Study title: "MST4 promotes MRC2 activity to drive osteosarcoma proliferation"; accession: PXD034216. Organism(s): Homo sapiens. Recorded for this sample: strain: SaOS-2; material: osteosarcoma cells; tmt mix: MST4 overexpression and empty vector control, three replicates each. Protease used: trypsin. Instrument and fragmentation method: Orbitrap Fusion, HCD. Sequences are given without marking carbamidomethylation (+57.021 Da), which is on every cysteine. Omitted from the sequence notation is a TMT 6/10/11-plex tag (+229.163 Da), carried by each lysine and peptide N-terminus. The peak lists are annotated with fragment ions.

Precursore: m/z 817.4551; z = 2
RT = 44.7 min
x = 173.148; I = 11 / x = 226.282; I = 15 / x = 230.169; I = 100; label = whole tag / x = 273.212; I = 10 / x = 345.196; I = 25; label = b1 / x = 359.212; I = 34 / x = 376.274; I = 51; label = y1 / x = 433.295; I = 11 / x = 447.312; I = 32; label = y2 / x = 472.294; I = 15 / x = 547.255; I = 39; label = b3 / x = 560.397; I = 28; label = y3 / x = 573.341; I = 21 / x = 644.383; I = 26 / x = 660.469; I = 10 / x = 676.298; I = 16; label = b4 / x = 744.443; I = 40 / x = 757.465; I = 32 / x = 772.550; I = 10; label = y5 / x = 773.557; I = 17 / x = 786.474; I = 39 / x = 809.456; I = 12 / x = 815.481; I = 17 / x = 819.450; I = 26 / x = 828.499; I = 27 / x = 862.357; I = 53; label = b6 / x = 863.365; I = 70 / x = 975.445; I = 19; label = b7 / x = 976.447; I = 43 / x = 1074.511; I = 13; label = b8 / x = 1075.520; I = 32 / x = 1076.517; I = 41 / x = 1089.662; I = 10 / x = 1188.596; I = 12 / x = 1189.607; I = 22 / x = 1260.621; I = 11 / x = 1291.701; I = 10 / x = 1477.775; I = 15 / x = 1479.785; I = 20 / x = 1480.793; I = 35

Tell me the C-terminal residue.
It is lysine (K).

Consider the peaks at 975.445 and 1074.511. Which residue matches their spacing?
gap=99.066; residue=valine (V); residue mass=99.068

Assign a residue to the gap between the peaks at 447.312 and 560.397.
Gap 113.085: leucine or isoleucine (L/I), residue mass 113.084.

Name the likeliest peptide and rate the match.
#1 DSDEADLVLAK - very strong

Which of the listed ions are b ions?
b1, b3, b4, b6, b7 and b8.

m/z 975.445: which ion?
The peak at m/z 975.445 comes from b7, that is, the first 7 residues (DSDEADL), charge 1+.